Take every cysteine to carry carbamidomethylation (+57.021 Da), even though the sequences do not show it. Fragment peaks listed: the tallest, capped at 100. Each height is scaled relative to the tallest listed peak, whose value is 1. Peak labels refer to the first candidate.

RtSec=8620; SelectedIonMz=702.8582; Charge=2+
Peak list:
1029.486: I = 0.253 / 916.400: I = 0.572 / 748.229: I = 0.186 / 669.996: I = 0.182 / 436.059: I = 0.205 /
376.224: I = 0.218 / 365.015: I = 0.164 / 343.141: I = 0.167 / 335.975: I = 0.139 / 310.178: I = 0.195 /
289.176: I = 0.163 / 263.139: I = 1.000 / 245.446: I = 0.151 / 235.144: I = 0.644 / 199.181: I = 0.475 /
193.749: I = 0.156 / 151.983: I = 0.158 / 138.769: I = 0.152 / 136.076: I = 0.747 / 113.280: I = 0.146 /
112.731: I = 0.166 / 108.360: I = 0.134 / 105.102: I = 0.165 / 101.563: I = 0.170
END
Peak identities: 310.178 -> y2 +YK; 916.400 -> y8; 1029.486 -> y9 +I; 263.139 -> b2 +VY; 376.224 -> b3 +L; 235.144 -> a2; 136.076 -> immonium Y
Candidate: VYLIGGYDVDYK, 0.90
Modified residues: none | Calculated monoisotopic mass: 1403.6973 Da | Explained intensity: 54% | Cleavages seen: 4 of 11 | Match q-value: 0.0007 | Source protein: Attractin/MKLN-like beta-propeller domain-containing protein (LOC112293527, A0A2K1J9Z1) | Taxon: Physcomitrium patens | Order not shown by the fragments: V1-Y2, G5-D10, Y11-K12

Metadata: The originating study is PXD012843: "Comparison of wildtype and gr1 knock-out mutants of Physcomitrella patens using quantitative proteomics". Material from Physcomitrium patens was analysed. Sample conditions: material: protonema; treatment: high light; time: 1 h; mixed genotypes: wild type background (plastid roGFP2 sensor line) and gr1 knockout. Cleavage enzyme: trypsin. Tandem mass spectra were obtained on Q Exactive by means of HCD fragmentation.